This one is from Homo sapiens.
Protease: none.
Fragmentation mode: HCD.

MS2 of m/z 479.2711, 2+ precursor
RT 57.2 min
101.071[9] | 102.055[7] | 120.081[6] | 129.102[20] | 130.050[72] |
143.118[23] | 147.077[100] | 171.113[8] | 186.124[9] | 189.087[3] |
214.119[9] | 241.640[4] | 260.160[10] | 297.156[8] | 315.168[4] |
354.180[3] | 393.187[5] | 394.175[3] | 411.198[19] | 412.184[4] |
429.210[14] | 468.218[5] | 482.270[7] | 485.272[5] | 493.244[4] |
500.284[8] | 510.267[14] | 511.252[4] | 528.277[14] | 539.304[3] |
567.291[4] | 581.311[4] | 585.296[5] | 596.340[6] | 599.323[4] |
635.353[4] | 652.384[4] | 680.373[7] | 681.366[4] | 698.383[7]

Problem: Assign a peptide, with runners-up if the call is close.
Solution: EGKNVIGLQ
Chance of being right: 0.95
Next best: n/a

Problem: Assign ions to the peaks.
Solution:
  101.071 Q immonium
  102.055 a1
  130.050 y1-NH3
  143.118 int. IG-CO
  147.077 y1
  171.113 int. IG
  186.124 int. GK
  214.119 int. NV
  260.160 y2
  297.156 b3-H2O
  315.168 b3
  411.198 b4-H2O
  412.184 b4-NH3
  429.210 b4
  500.284 a5
  510.267 b5-H2O
  511.252 b5-NH3
  528.277 b5
  680.373 b7-H2O
  698.383 b7

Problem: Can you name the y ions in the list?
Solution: y1 and y2.

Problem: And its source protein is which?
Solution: Transgelin-2 (TAGLN2, P37802), residues 169 to 177.